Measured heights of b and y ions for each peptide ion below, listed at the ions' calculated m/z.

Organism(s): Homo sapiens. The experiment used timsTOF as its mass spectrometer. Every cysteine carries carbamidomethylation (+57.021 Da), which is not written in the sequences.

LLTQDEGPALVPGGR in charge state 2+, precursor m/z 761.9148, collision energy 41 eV
| 227.175 | 0.18 | = b2
| 328.223 | 0.20 | = b3
| 386.215 | 1.00 | = y4
| 456.282 | 0.11 | = b4
| 485.283 | 0.55 | = y5
| 571.309 | 0.15 | = b5
| 598.367 | 0.10 | = y6
| 669.404 | 0.20 | = y7
| 700.351 | 0.09 | = b6
| 757.373 | 0.12 | = b7
| 766.457 | 0.40 | = y8
| 823.478 | 0.24 | = y9
| 925.463 | 0.08 | = b9
| 952.521 | 0.14 | = y10
| 1038.547 | 0.20 | = b10
| 1067.548 | 0.19 | = y11
| 1137.615 | 0.13 | = b11
| 1195.607 | 0.11 | = y12
| 1296.654 | 0.08 | = y13

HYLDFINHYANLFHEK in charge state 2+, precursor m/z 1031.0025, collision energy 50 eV
| 413.214 | 0.77 | = y3
| 529.241 | 0.46 | = b4
| 560.283 | 0.68 | = y4
| 789.393 | 0.79 | = b6
| 858.447 | 0.35 | = y7
| 1021.510 | 0.84 | = y8
| 1274.595 | 1.00 | = b10

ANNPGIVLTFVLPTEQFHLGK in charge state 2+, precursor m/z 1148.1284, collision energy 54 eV
| 454.204 | 0.27 | = b5
| 567.289 | 0.91 | = b6
| 601.346 | 0.55 | = y5
| 666.357 | 0.85 | = b7
| 779.441 | 0.85 | = b8
| 858.447 | 0.55 | = y7
| 880.489 | 0.98 | = b9
| 1056.547 | 1.00 | = y9
| 1126.625 | 0.12 | = b11
| 1169.631 | 0.60 | = y10
| 1268.700 | 0.51 | = y11
| 1415.768 | 0.68 | = y12
| 1516.816 | 0.62 | = y13

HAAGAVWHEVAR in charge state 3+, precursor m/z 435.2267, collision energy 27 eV
| 209.103 | 0.59 | = b2
| 337.162 | 0.42 | = b4
| 345.224 | 1.00 | = y3
| 408.199 | 0.37 | = b5
| 448.741 | 0.78 | = y7++
| 474.267 | 0.55 | = y4
| 507.267 | 0.28 | = b6
| 512.770 | 0.78 | = y9++
| 548.288 | 0.14 | = y10++
| 611.326 | 0.77 | = y5
| 693.347 | 0.53 | = b7
| 797.405 | 0.33 | = y6
| 830.406 | 0.43 | = b8
| 896.474 | 0.13 | = y7